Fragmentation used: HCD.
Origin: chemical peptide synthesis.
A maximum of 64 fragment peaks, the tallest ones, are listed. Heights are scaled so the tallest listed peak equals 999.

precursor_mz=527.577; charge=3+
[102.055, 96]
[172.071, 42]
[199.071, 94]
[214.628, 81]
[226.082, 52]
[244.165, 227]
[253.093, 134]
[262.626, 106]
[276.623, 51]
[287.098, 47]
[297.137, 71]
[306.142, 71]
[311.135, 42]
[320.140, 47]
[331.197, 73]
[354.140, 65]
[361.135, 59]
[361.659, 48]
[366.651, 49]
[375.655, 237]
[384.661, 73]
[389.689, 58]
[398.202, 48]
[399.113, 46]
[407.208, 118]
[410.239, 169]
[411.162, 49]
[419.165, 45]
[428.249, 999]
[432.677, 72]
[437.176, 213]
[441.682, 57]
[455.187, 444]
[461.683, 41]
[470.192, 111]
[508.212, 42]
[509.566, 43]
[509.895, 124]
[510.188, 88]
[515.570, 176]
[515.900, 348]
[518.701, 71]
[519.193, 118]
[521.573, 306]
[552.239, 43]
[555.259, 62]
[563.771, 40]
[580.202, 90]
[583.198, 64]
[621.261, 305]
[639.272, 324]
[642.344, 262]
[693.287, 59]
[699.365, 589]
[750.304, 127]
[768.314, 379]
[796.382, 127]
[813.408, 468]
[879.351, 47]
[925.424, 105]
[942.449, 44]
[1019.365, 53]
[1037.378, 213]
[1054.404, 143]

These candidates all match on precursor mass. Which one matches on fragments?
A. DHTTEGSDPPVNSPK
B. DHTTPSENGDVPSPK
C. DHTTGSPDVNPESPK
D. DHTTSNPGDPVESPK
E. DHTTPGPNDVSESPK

DHTTPSENGDVPSPK, candidate B. Count of matched b and y ions: 6 for A, 22 for B, 6 for C, 6 for D and 8 for E.

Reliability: almost certain, 99%
Interpreted peaks:
  244.165 y_2
  331.197 y_3
  428.249 y_4
  214.628 y_4++
  642.344 y_6
  699.365 y_7
  813.408 y_8
  407.208 y_8++
  942.449 y_9
  563.771 y_11++
  253.093 b_2
  354.140 b_3
  455.187 b_4
  552.239 b_5
  276.623 b_5++
  639.272 b_6
  320.140 b_6++
  768.314 b_7
  384.661 b_7++
  441.682 b_8++
  470.192 b_9++
  1054.404 b_10
  410.239 y_4-H2O
  796.382 y_8-NH3
  398.202 y_8-H2O++
  925.424 y_9-NH3
  555.259 y_11-NH3++
  437.176 b_4-H2O
  621.261 b_6-H2O
  311.135 b_6-H2O++
  750.304 b_7-H2O
  375.655 b_7-H2O++
  432.677 b_8-H2O++
  461.683 b_9-NH3++
  1037.378 b_10-NH3
  518.701 b_10-H2O++
  519.193 b_10-NH3++
  521.573 precursor-H2O+++
  172.071 internal-NG
  287.098 internal-NGD
  102.055 Imm-E